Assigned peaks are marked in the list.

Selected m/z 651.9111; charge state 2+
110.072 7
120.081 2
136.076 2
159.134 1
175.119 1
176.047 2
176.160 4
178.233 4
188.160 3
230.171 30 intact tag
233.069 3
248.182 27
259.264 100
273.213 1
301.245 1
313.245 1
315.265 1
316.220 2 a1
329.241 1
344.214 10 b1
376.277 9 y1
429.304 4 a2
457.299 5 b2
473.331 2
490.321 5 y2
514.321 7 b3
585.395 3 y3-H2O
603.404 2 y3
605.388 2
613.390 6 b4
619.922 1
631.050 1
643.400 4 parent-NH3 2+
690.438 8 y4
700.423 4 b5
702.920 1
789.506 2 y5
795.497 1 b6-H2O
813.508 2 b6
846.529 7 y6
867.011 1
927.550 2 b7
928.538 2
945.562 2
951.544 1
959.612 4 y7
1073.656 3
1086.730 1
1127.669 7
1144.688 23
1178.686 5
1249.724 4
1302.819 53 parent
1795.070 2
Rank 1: (tmt)-NLGVSLNK(tmt) (confidence 99%)
Intensity explained: 43%; Cleavages seen: 7 of 7; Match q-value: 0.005; Organism: Bacillus subtilis; Observed mass: 1301.808 Da; Termini: one end was not made by the enzyme; Residues the ladder does not order: none

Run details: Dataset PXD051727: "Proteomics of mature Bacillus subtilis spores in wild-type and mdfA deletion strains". The sample originates from Bacillus subtilis PY79. Experimental condition: strain: PY79; material: mature spores; extract: high pH reversed-phase peptide fraction; fraction: 7. Enzymatic digestion was performed using trypsin. Tandem mass spectra were obtained on Orbitrap Fusion.